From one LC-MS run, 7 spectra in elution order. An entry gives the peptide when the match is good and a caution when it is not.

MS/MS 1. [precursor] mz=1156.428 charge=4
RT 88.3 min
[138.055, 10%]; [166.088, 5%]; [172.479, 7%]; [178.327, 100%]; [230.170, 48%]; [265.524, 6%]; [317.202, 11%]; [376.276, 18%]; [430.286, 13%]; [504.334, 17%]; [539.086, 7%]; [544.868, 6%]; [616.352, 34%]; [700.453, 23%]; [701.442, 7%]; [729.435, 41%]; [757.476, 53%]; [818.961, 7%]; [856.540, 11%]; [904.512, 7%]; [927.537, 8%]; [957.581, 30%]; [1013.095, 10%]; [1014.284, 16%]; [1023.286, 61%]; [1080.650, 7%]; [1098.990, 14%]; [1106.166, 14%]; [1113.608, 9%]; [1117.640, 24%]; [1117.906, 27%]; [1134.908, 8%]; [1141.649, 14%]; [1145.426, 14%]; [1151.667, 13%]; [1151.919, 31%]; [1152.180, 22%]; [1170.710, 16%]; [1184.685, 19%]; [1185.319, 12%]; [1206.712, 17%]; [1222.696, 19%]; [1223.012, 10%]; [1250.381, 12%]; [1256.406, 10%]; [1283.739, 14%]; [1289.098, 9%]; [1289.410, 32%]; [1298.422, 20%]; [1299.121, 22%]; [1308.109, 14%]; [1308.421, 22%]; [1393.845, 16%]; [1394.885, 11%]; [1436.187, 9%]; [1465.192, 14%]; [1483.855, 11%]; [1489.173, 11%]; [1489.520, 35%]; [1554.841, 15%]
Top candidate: (+229.16)-SLGEIPIVESEIK(+229.16)K(+229.16)EAGELK(+229.16)PEEEITVGPVQK(+229.16) at M+1
Confidence in the match: very high
Not ruled out: none close
Explained intensity: 51%
Interpreted peaks:
| m/z | ion |
|---|---|
| 230.170 | whole tag |
| 317.202 | b1+ |
| 376.276 | y1+ |
| 430.286 | b2+ |
| 504.334 | y2+ |
| 616.352 | b4+ |
| 700.453 | y4+ |
| 701.442 | a5+ |
| 729.435 | b5+ |
| 757.476 | y5+ |
| 856.540 | y6+ |
| 927.537 | b13++ |
| 957.581 | y7+ |
| 1013.095 | y14++ |
| 1023.286 | b20+++ |
| 1106.166 | b14++ |
| 1141.649 | y17++ |
| 1151.667 | prec-H2O++++ |
| 1151.919 | prec-NH3++++ |
| 1152.180 | prec-NH3++++ M+1 |
| 1170.710 | b15++ |
| 1184.685 | b24+++ |
| 1289.098 | b27+++ |
| 1298.422 | y27+++ |
| 1308.109 | b28+++ |
| 1554.841 | y12+ |

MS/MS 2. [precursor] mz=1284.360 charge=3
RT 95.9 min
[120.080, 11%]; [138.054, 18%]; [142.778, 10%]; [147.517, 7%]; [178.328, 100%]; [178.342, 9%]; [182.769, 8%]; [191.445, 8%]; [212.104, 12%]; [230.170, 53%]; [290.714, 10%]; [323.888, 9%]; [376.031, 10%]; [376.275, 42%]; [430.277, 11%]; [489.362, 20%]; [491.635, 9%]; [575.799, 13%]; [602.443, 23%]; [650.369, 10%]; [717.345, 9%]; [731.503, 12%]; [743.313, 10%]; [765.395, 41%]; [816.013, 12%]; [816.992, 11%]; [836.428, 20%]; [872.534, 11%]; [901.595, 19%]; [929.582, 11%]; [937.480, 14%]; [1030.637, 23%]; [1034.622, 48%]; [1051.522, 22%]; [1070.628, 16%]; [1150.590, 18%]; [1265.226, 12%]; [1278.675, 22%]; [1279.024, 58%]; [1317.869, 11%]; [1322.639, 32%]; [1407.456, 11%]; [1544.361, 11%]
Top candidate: (+229.16)-YGK(+72.02)DATNVGDEGGFAPNILENK(+229.16)EGLELLK(+229.16)
Confidence in the match: moderate
Not ruled out: none close
Interpreted peaks:
| m/z | ion |
|---|---|
| 120.080 | immonium F |
| 212.104 | internal-PN |
| 230.170 | whole tag |
| 376.275 | y1+ |
| 489.362 | y2+ |
| 575.799 | b8++ |
| 602.443 | y3+ |
| 650.369 | b3+ |
| 717.345 | b11-H2O++ |
| 765.395 | b4+ |
| 836.428 | b5+ |
| 872.534 | y11++ |
| 901.595 | y6+ |
| 937.480 | b6+ |
| 1030.637 | y7+ |
| 1034.622 | y14++ |
| 1051.522 | b7+ |
| 1150.590 | b8+ |
| 1265.226 | y19++ |
| 1278.675 | prec-NH3+++ |
| 1322.639 | b10+ |

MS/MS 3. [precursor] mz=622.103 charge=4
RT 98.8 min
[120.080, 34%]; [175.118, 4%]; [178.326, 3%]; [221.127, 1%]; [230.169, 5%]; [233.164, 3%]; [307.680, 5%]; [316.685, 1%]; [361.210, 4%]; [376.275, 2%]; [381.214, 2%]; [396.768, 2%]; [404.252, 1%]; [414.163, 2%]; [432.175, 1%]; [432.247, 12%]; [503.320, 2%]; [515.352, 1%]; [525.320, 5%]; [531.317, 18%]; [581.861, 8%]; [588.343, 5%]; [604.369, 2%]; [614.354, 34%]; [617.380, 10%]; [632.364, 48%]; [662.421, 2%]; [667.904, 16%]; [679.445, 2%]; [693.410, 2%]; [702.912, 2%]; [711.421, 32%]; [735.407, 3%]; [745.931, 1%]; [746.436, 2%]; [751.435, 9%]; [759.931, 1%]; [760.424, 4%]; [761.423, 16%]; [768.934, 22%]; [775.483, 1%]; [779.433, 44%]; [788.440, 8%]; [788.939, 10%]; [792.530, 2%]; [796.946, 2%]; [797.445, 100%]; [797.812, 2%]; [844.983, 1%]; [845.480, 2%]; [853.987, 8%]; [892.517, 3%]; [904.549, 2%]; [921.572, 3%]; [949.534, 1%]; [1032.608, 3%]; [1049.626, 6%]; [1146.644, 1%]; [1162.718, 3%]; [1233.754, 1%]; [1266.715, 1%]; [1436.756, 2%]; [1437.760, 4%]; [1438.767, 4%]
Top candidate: (+229.16)-MAVTFIGN(+0.98)STAIQELFK(+229.16)R
Confidence in the match: very high
Not ruled out: none close
Explained intensity: 91%
Interpreted peaks:
| m/z | ion |
|---|---|
| 120.080 | immonium F |
| 175.118 | y1+ |
| 230.169 | whole tag |
| 361.210 | b1+ |
| 396.768 | y4++ |
| 404.252 | a2+ |
| 432.247 | b2+ |
| 503.320 | a3+ |
| 515.352 | y2-NH3+ |
| 525.320 | y6++ |
| 531.317 | b3+ |
| 581.861 | y7++ |
| 604.369 | a4+ |
| 614.354 | b4-H2O+ |
| 617.380 | y8++ |
| 632.364 | b4+ |
| 662.421 | y3-NH3+ |
| 667.904 | y9++ |
| 679.445 | y3+ |
| 702.912 | y10-NH3++ |
| 711.421 | y10++ |
| 751.435 | a5+ |
| 759.931 | y11-H2O++ |
| 760.424 | y11-NH3++ |
| 761.423 | b5-H2O+ |
| 768.934 | y11++ |
| 779.433 | b5+ |
| 788.440 | y12-H2O++ |
| 788.939 | y12-H2O++ M+1 |
| 792.530 | y4+ |
| 797.445 | y12++ |
| 844.983 | y13-H2O++ |
| 845.480 | y13-NH3++ |
| 853.987 | y13++ |
| 892.517 | b6+ |
| 904.549 | y5-NH3+ |
| 921.572 | y5+ |
| 949.534 | b7+ |
| 1032.608 | y6-NH3+ |
| 1049.626 | y6+ |
| 1162.718 | y7+ |
| 1233.754 | y8+ |
| 1436.756 | b12+ |

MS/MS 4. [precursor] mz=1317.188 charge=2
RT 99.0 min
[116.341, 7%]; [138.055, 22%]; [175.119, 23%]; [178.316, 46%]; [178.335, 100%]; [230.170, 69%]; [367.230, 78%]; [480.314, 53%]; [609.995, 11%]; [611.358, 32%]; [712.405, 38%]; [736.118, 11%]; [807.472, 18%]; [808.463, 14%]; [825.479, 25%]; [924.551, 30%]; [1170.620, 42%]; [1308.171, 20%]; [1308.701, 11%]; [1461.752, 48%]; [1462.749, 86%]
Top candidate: (+229.16)-HLMTLVMDPLQTASVQWFER at M+2
Confidence in the match: high
Not ruled out: none close
Explained intensity: 69%
Interpreted peaks:
| m/z | ion |
|---|---|
| 175.119 | y1+ |
| 230.170 | whole tag |
| 367.230 | b1+ |
| 480.314 | b2+ |
| 611.358 | b3+ |
| 712.405 | b4+ |
| 807.472 | b5-H2O+ |
| 825.479 | b5+ |
| 924.551 | b6+ |
| 1170.620 | b8+ |
| 1461.752 | y12+ |
| 1462.749 | y12+ M+1 |

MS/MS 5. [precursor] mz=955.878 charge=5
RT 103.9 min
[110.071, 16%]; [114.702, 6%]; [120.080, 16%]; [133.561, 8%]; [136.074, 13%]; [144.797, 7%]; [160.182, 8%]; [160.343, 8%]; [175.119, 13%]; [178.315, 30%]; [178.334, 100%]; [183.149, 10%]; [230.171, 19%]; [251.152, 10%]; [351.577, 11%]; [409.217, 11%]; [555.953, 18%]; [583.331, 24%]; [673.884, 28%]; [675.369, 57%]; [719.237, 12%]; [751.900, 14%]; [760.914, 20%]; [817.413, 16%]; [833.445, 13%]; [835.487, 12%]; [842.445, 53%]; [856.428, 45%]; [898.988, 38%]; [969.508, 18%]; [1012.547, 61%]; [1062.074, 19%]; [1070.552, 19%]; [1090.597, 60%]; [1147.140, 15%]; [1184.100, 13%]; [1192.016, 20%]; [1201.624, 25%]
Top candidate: (+229.16)-ITDEEATK(+229.16)SSYLNIVGLVGSIDNDFC(+57.02)GTDMTIGTDSALHR at M+1
Confidence in the match: high
Not ruled out: none close
Explained intensity: 63%
Interpreted peaks:
| m/z | ion |
|---|---|
| 110.071 | immonium H |
| 120.080 | immonium F |
| 136.074 | immonium Y |
| 175.119 | y1+ |
| 230.171 | whole tag |
| 251.152 | internal-LH |
| 409.217 | internal-SALH |
| 583.331 | y5+ |
| 673.884 | b8++ |
| 751.900 | b10-H2O++ |
| 760.914 | b10++ |
| 817.413 | b5+ |
| 833.445 | b11-H2O++ |
| 842.445 | b11++ |
| 856.428 | y8+ |
| 898.988 | b12++ |
| 969.508 | y9+ |
| 1012.547 | b14++ |
| 1062.074 | b15++ |
| 1070.552 | y10+ |
| 1090.597 | b16++ |
| 1147.140 | b17++ |
| 1192.016 | y22++ |

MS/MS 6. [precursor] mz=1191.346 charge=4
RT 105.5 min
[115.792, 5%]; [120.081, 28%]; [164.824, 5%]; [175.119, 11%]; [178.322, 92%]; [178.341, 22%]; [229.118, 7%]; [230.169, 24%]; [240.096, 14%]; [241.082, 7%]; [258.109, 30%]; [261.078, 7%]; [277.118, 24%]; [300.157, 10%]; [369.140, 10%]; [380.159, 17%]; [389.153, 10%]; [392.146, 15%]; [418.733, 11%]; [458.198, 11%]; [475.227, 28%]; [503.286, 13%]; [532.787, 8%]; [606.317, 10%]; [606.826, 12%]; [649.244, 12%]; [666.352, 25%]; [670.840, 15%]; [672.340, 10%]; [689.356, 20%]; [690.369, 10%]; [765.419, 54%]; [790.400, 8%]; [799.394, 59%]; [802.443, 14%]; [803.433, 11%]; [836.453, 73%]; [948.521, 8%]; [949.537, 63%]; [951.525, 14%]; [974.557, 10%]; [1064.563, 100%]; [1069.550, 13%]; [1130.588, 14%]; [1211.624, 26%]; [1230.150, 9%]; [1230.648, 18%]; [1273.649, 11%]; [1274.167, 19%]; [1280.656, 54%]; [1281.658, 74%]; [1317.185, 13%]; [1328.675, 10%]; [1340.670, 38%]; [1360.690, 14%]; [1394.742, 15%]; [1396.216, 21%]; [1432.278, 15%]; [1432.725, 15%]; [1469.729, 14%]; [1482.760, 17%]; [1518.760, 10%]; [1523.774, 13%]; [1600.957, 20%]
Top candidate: (+229.16)-LC(+57.02)YVALDFEQEMATAASSSSLEK(+229.16)SYELPD(-18.01)GQVITIGNER
Confidence in the match: very low
Not ruled out: none close
Interpreted peaks:
| m/z | ion |
|---|---|
| 120.081 | immonium F |
| 175.119 | y1+ |
| 229.118 | internal-LD |
| 230.169 | whole tag |
| 240.096 | internal-EQ-H2O |
| 258.109 | internal-EQ |
| 277.118 | internal-FE |
| 300.157 | internal-ALD |
| 380.159 | internal-PD(-18.01)GQ |
| 392.146 | internal-DFE |
| 458.198 | y4-NH3+ |
| 475.227 | y4+ |
| 503.286 | b2+ |
| 666.352 | b3+ |
| 672.340 | y6-NH3+ |
| 689.356 | y6+ |
| 765.419 | b4+ |
| 802.443 | y7+ |
| 836.453 | b5+ |
| 949.537 | b6+ |
| 1064.563 | b7+ |
| 1069.550 | y10-NH3+ |
| 1211.624 | b8+ |
| 1230.150 | y20++ |
| 1230.648 | y20++ M+1 |
| 1273.649 | y21++ |
| 1280.656 | y12+ |
| 1281.658 | y12+ M+1 |
| 1317.185 | y22++ |
| 1340.670 | b9+ |
| 1360.690 | y23++ |
| 1396.216 | y24++ |

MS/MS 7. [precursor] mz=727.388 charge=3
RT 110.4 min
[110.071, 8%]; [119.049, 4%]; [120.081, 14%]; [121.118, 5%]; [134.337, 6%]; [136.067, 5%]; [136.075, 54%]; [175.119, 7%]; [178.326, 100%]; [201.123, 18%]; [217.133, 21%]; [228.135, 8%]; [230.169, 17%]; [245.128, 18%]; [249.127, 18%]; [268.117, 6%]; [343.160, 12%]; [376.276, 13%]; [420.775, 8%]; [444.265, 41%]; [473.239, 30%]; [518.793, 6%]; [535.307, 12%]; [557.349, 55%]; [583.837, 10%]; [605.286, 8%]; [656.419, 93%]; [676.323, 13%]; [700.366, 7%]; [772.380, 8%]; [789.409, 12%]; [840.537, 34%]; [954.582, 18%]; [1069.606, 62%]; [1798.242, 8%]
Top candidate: (+229.16)-VDIVAINDPFIDLNYMV
Confidence in the match: high
Not ruled out: none close
Explained intensity: 66%
Interpreted peaks:
| m/z | ion |
|---|---|
| 120.081 | immonium F |
| 136.075 | immonium Y |
| 217.133 | internal-PF-CO |
| 228.135 | internal-IN |
| 230.169 | whole tag |
| 245.128 | internal-PF |
| 249.127 | y2+ |
| 343.160 | internal-IND |
| 444.265 | b2+ |
| 473.239 | internal-DPFI |
| 557.349 | b3+ |
| 656.419 | b4+ |
| 700.366 | internal-PFIDLN |
| 840.537 | b6+ |
| 954.582 | b7+ |
| 1069.606 | b8+ |

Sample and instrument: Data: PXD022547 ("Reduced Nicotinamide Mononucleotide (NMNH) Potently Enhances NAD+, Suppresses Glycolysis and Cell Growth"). The material is from Homo sapiens. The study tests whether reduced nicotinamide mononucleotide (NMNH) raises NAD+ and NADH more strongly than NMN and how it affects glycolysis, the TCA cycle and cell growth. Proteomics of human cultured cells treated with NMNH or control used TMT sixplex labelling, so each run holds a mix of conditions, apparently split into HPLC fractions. Conditions of this sample: material: cultured cells. Enzyme used for proteolysis: trypsin. Spectra were recorded on Orbitrap Fusion Lumos using HCD fragmentation.